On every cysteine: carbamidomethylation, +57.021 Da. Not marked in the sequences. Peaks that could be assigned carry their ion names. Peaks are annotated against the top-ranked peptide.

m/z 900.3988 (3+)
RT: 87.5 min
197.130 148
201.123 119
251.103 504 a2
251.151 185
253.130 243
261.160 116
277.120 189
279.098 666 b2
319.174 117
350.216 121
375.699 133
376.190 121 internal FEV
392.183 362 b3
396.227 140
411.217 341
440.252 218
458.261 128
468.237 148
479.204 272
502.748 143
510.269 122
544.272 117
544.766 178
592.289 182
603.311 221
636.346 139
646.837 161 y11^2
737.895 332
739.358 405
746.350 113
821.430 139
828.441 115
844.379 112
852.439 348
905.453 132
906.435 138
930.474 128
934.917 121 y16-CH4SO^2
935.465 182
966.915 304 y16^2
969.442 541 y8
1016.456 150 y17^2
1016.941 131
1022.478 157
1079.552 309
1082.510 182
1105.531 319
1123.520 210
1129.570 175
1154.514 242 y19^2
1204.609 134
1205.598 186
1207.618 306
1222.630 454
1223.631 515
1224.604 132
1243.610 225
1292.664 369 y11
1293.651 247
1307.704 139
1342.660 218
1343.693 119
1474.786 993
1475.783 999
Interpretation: DYIFEVM(+15.99)DCSMPLIGEHQVEDR, probability 0.55 / DYIFEVMDCSM(+15.99)PLIGEHQVEDR, probability 0.35
The peaks do not settle the modification site.
Species: Mus musculus
Observed mass: 2698.175 Da
Looks chimeric with: HLVTGQNANSTVPAVQNLLFLCGSR [z=3] - b2 = 251.151, y3 = 319.174, y4 = 479.204, y5 = 592.289, b6 = 636.346, y6 = 739.358, b8 = 821.430, y7 = 852.439, b12 = 1222.630, y13 = 1474.786

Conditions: Species sampled: Mus musculus. Experimental condition: material: brain tryptic digest; dose: 100 ng peptide injected. The digesting enzyme was trypsin. For these measurements the instrument was Q Exactive and fragmentation was done by HCD.